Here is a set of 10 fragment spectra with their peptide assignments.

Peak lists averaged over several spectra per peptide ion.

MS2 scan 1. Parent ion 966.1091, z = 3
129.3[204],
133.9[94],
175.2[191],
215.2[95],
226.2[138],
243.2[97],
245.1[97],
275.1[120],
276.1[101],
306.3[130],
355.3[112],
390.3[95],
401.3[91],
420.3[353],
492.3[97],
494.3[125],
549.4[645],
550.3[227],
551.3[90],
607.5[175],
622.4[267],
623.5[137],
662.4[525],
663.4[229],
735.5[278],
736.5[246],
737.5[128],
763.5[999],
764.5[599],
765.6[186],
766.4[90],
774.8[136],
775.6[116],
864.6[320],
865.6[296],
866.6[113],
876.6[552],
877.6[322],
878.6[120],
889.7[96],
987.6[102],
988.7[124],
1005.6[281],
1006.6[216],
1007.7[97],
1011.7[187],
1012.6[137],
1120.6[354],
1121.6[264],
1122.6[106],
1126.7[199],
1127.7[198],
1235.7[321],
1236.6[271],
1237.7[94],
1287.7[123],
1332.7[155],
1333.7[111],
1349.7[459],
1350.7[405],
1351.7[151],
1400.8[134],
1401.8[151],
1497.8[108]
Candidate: KPEGPILEFDC(+57.02)NFNDDELTIENMR
Reliability: near certain, 99%
Interpreted peaks:
129.3[204] [none],
133.9[94] [none],
175.2[191] [y1],
215.2[95] [none],
226.2[138] [b2],
243.2[97] [none],
245.1[97] [none],
275.1[120] [none],
276.1[101] [none],
306.3[130] [y2],
355.3[112] [b3],
390.3[95] [none],
401.3[91] [none],
420.3[353] [y3],
492.3[97] [b5-NH3],
494.3[125] [none],
549.4[645] [y4],
550.3[227] [y4 iso1],
551.3[90] [none],
607.5[175] [none],
622.4[267] [b6],
623.5[137] [b6 iso1],
662.4[525] [y5],
663.4[229] [y5 iso1],
735.5[278] [b7],
736.5[246] [none],
737.5[128] [none],
763.5[999] [y6],
764.5[599] [y6 iso1],
765.6[186] [none],
766.4[90] [none],
774.8[136] [b13²⁺],
775.6[116] [none],
864.6[320] [b8],
865.6[296] [none],
866.6[113] [none],
876.6[552] [y7],
877.6[322] [y7 iso1],
878.6[120] [none],
889.7[96] [none],
987.6[102] [y8-H2O],
988.7[124] [y8-NH3],
1005.6[281] [y8],
1006.6[216] [y8 iso1],
1007.7[97] [none],
1011.7[187] [b9],
1012.6[137] [b9 iso1],
1120.6[354] [y9],
1121.6[264] [y9 iso1],
1122.6[106] [none],
1126.7[199] [b10],
1127.7[198] [none],
1235.7[321] [y10],
1236.6[271] [y10 iso1],
1237.7[94] [none],
1287.7[123] [none],
1332.7[155] [y11-NH3],
1333.7[111] [y11-NH3 iso1],
1349.7[459] [y11],
1350.7[405] [y11 iso1],
1351.7[151] [none],
1400.8[134] [b12],
1401.8[151] [none],
1497.8[108] [none]

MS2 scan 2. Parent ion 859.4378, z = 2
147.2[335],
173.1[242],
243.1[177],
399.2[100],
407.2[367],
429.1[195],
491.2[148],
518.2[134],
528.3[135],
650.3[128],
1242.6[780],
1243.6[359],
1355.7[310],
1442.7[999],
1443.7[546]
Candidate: FQSIDTETFLEFLK
Reliability: very likely, 90%
Interpreted peaks:
147.2[335] [y1],
173.1[242] [none],
243.1[177] [y2-NH3],
399.2[100] [none],
407.2[367] [y3],
429.1[195] [none],
491.2[148] [none],
518.2[134] [y4-H2O],
528.3[135] [none],
650.3[128] [none],
1242.6[780] [y10],
1243.6[359] [y10 iso1],
1355.7[310] [y11],
1442.7[999] [y12],
1443.7[546] [y12 iso1]

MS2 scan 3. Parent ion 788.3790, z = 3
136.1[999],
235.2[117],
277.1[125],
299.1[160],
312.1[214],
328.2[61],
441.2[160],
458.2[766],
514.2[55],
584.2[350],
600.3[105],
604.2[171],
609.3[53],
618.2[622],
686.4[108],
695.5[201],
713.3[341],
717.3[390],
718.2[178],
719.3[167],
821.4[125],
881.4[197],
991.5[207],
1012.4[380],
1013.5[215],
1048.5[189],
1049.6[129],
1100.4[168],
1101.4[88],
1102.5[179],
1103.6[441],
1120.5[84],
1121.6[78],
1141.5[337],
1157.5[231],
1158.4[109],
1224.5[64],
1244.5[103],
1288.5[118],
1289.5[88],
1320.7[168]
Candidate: KAGALYDTIDASGGYYVC(+57.02)PVDK
Reliability: near certain, 99%
Interpreted peaks:
136.1[999] [imm Y],
235.2[117] [none],
277.1[125] [none],
299.1[160] [none],
312.1[214] [none],
328.2[61] [b4],
441.2[160] [b5],
458.2[766] [y4],
514.2[55] [none],
584.2[350] [none],
600.3[105] [y5-H2O],
604.2[171] [b6],
609.3[53] [none],
618.2[622] [y5],
686.4[108] [none],
695.5[201] [none],
713.3[341] [none],
717.3[390] [y6],
718.2[178] [y6 iso1],
719.3[167] [none],
821.4[125] [none],
881.4[197] [none],
991.5[207] [none],
1012.4[380] [none],
1013.5[215] [none],
1048.5[189] [b10],
1049.6[129] [b10 iso1],
1100.4[168] [y9],
1101.4[88] [y9 iso1],
1102.5[179] [b11-NH3],
1103.6[441] [none],
1120.5[84] [none],
1121.6[78] [none],
1141.5[337] [none],
1157.5[231] [y10],
1158.4[109] [y10 iso1],
1224.5[64] [none],
1244.5[103] [y11],
1288.5[118] [none],
1289.5[88] [none],
1320.7[168] [b14]

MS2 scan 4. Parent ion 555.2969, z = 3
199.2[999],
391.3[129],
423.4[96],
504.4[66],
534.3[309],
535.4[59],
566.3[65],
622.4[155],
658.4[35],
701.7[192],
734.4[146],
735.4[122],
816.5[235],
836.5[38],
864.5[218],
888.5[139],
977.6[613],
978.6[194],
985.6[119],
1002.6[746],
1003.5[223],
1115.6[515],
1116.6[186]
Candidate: IIQGHLDAELNDIGR
Reliability: very likely, 90%
Interpreted peaks:
199.2[999] [a2],
391.3[129] [none],
423.4[96] [none],
504.4[66] [none],
534.3[309] [none],
535.4[59] [none],
566.3[65] [none],
622.4[155] [none],
658.4[35] [none],
701.7[192] [none],
734.4[146] [none],
735.4[122] [none],
816.5[235] [y7],
836.5[38] [none],
864.5[218] [none],
888.5[139] [none],
977.6[613] [b9],
978.6[194] [b9 iso1],
985.6[119] [y9-NH3],
1002.6[746] [y9],
1003.5[223] [y9 iso1],
1115.6[515] [y10],
1116.6[186] [y10 iso1]

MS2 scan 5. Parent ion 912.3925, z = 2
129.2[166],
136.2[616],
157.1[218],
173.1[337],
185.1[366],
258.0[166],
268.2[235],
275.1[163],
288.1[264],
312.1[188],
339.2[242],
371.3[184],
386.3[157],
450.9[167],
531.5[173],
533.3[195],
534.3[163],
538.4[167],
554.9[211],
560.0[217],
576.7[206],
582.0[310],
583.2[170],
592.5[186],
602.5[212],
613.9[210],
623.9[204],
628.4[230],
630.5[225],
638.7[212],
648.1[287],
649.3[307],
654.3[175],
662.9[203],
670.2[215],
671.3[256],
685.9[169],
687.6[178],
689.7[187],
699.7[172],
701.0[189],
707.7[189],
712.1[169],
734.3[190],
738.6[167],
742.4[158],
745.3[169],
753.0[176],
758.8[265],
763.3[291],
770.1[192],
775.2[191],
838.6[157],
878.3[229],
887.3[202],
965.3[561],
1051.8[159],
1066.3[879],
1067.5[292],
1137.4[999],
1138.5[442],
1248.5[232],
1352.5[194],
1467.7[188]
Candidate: IATADSQATSDDDEEQK
Reliability: near certain, 99%
Interpreted peaks:
129.2[166] [none],
136.2[616] [none],
157.1[218] [a2],
173.1[337] [none],
185.1[366] [b2],
258.0[166] [none],
268.2[235] [b3-H2O],
275.1[163] [y2],
288.1[264] [none],
312.1[188] [none],
339.2[242] [b4-H2O],
371.3[184] [none],
386.3[157] [y3-H2O],
450.9[167] [none],
531.5[173] [none],
533.3[195] [y4],
534.3[163] [none],
538.4[167] [none],
554.9[211] [none],
560.0[217] [none],
576.7[206] [none],
582.0[310] [none],
583.2[170] [none],
592.5[186] [none],
602.5[212] [none],
613.9[210] [none],
623.9[204] [none],
628.4[230] [none],
630.5[225] [none],
638.7[212] [none],
648.1[287] [y5],
649.3[307] [none],
654.3[175] [none],
662.9[203] [none],
670.2[215] [b7-NH3],
671.3[256] [none],
685.9[169] [none],
687.6[178] [none],
689.7[187] [none],
699.7[172] [none],
701.0[189] [none],
707.7[189] [none],
712.1[169] [none],
734.3[190] [y13²⁺],
738.6[167] [none],
742.4[158] [none],
745.3[169] [y6-H2O],
753.0[176] [none],
758.8[265] [none],
763.3[291] [y6],
770.1[192] [none],
775.2[191] [none],
838.6[157] [none],
878.3[229] [y7],
887.3[202] [none],
965.3[561] [y8],
1051.8[159] [none],
1066.3[879] [y9],
1067.5[292] [y9 iso1],
1137.4[999] [y10],
1138.5[442] [y10 iso1],
1248.5[232] [y11-NH3],
1352.5[194] [y12],
1467.7[188] [y13]

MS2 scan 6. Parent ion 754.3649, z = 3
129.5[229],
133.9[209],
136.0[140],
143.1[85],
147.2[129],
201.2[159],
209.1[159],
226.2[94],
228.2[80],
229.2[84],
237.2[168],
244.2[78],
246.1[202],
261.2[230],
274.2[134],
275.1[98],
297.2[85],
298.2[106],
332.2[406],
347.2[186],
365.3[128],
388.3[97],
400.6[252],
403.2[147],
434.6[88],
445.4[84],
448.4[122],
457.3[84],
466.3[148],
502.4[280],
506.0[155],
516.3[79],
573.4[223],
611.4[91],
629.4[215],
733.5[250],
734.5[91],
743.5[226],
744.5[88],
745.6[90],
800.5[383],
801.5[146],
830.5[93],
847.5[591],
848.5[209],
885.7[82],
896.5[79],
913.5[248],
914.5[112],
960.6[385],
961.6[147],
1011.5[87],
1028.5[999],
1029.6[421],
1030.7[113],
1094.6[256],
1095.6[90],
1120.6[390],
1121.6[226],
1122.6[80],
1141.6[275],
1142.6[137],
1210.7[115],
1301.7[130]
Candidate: HVQTYNGLDIC(+57.02)INC(+57.02)AGIANK
Reliability: near certain, 99%
Interpreted peaks:
129.5[229] [none],
133.9[209] [none],
136.0[140] [none],
143.1[85] [none],
147.2[129] [y1],
201.2[159] [none],
209.1[159] [a2],
226.2[94] [none],
228.2[80] [none],
229.2[84] [none],
237.2[168] [b2],
244.2[78] [y2-NH3],
246.1[202] [none],
261.2[230] [y2],
274.2[134] [none],
275.1[98] [none],
297.2[85] [none],
298.2[106] [none],
332.2[406] [y3],
347.2[186] [b3-H2O],
365.3[128] [b3],
388.3[97] [none],
400.6[252] [none],
403.2[147] [none],
434.6[88] [none],
445.4[84] [y4],
448.4[122] [b4-H2O],
457.3[84] [b8²⁺],
466.3[148] [b4],
502.4[280] [y5],
506.0[155] [none],
516.3[79] [none],
573.4[223] [y6],
611.4[91] [b5-H2O],
629.4[215] [b5],
733.5[250] [y7],
734.5[91] [y7 iso1],
743.5[226] [b6],
744.5[88] [b6 iso1],
745.6[90] [none],
800.5[383] [b7],
801.5[146] [b7 iso1],
830.5[93] [y8-NH3],
847.5[591] [y8],
848.5[209] [y8 iso1],
885.7[82] [none],
896.5[79] [b8-NH3],
913.5[248] [b8],
914.5[112] [b8 iso1],
960.6[385] [y9],
961.6[147] [y9 iso1],
1011.5[87] [b9-NH3],
1028.5[999] [b9],
1029.6[421] [b9 iso1],
1030.7[113] [none],
1094.6[256] [none],
1095.6[90] [none],
1120.6[390] [y10],
1121.6[226] [y10 iso1],
1122.6[80] [none],
1141.6[275] [b10],
1142.6[137] [b10 iso1],
1210.7[115] [none],
1301.7[130] [b11]

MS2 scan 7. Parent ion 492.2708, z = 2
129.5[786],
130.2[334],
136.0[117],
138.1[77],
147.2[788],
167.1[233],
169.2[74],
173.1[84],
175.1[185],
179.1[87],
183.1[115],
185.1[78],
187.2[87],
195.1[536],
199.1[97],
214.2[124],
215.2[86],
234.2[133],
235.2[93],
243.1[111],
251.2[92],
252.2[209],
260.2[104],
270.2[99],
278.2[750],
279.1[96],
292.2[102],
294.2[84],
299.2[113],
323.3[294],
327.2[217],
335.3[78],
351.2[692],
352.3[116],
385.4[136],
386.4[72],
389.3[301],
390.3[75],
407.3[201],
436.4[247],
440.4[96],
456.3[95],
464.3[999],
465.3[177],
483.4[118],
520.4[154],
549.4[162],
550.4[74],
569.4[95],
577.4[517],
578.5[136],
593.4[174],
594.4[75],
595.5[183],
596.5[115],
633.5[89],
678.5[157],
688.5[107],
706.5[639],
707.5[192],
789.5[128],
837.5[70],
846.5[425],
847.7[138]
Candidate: HGGVIIEMK
Reliability: near certain, 99%
Interpreted peaks:
129.5[786] [none],
130.2[334] [none],
136.0[117] [none],
138.1[77] [none],
147.2[788] [y1],
167.1[233] [a2],
169.2[74] [none],
173.1[84] [none],
175.1[185] [none],
179.1[87] [none],
183.1[115] [none],
185.1[78] [none],
187.2[87] [none],
195.1[536] [b2],
199.1[97] [none],
214.2[124] [none],
215.2[86] [none],
234.2[133] [b3-H2O],
235.2[93] [none],
243.1[111] [none],
251.2[92] [none],
252.2[209] [b3],
260.2[104] [y2-H2O],
270.2[99] [none],
278.2[750] [y2],
279.1[96] [none],
292.2[102] [none],
294.2[84] [none],
299.2[113] [none],
323.3[294] [a4],
327.2[217] [none],
335.3[78] [none],
351.2[692] [b4],
352.3[116] [b4 iso1],
385.4[136] [none],
386.4[72] [none],
389.3[301] [y3-H2O],
390.3[75] [none],
407.3[201] [y3],
436.4[247] [a5],
440.4[96] [none],
456.3[95] [none],
464.3[999] [b5],
465.3[177] [b5 iso1],
483.4[118] [prec-H2O²⁺],
520.4[154] [y4],
549.4[162] [a6],
550.4[74] [none],
569.4[95] [none],
577.4[517] [b6],
578.5[136] [b6 iso1],
593.4[174] [none],
594.4[75] [none],
595.5[183] [none],
596.5[115] [none],
633.5[89] [y5],
678.5[157] [a7],
688.5[107] [b7-H2O],
706.5[639] [b7],
707.5[192] [b7 iso1],
789.5[128] [y7],
837.5[70] [b8],
846.5[425] [y8],
847.7[138] [y8 iso1]

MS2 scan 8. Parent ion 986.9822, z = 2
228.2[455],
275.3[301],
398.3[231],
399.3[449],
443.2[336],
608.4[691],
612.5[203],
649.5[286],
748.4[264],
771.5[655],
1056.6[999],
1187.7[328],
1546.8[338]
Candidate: IVDVETMEGEVYAVYQK
Reliability: very likely, 90%
Interpreted peaks:
228.2[455] [none],
275.3[301] [y2],
398.3[231] [none],
399.3[449] [a4],
443.2[336] [none],
608.4[691] [y5],
612.5[203] [none],
649.5[286] [none],
748.4[264] [none],
771.5[655] [y6],
1056.6[999] [y9],
1187.7[328] [none],
1546.8[338] [y13]

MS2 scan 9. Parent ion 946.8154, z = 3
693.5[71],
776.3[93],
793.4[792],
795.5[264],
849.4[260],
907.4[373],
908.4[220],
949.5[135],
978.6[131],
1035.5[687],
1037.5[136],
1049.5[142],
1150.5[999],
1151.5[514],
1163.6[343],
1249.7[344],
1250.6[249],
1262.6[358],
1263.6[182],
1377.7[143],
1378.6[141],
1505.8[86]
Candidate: GVVLTHGGQVTNVAQQVDGANPNLYMR
Reliability: very likely, 90%
Interpreted peaks:
693.5[71] [a8],
776.3[93] [y6-NH3],
793.4[792] [y6],
795.5[264] [b16²⁺],
849.4[260] [b9],
907.4[373] [y7],
908.4[220] [y7 iso1],
949.5[135] [none],
978.6[131] [y8],
1035.5[687] [y9],
1037.5[136] [none],
1049.5[142] [b11],
1150.5[999] [y10],
1151.5[514] [y10 iso1],
1163.6[343] [b12],
1249.7[344] [y11],
1250.6[249] [y11 iso1],
1262.6[358] [b13],
1263.6[182] [b13 iso1],
1377.7[143] [y12],
1378.6[141] [y12 iso1],
1505.8[86] [y13]

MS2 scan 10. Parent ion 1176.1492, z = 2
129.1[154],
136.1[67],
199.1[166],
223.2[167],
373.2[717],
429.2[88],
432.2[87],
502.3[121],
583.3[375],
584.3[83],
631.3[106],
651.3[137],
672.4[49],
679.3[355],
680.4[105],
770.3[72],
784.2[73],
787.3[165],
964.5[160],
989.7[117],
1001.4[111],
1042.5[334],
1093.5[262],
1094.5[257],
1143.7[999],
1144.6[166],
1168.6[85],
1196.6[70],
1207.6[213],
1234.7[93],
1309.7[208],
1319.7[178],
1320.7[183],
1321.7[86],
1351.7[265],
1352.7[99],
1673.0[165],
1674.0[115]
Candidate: HLAPFLPSHPVIPTGGFPLPEK
Reliability: very likely, 90%
Interpreted peaks:
129.1[154] [y1-H2O],
136.1[67] [none],
199.1[166] [none],
223.2[167] [a2],
373.2[717] [y3],
429.2[88] [none],
432.2[87] [none],
502.3[121] [none],
583.3[375] [y5],
584.3[83] [y5 iso1],
631.3[106] [none],
651.3[137] [a6],
672.4[49] [none],
679.3[355] [b6],
680.4[105] [b6 iso1],
770.3[72] [y7-NH3],
784.2[73] [none],
787.3[165] [y7],
964.5[160] [none],
989.7[117] [none],
1001.4[111] [none],
1042.5[334] [y10],
1093.5[262] [none],
1094.5[257] [none],
1143.7[999] [none],
1144.6[166] [none],
1168.6[85] [none],
1196.6[70] [b11],
1207.6[213] [none],
1234.7[93] [none],
1309.7[208] [b12],
1319.7[178] [none],
1320.7[183] [none],
1321.7[86] [none],
1351.7[265] [y13],
1352.7[99] [y13 iso1],
1673.0[165] [y16],
1674.0[115] [y16 iso1]

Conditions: This sample is of Zea mays origin. Fragmentation was carried out by HCD. Low-resolution MS/MS; allow 0.5 m/z on fragment masses.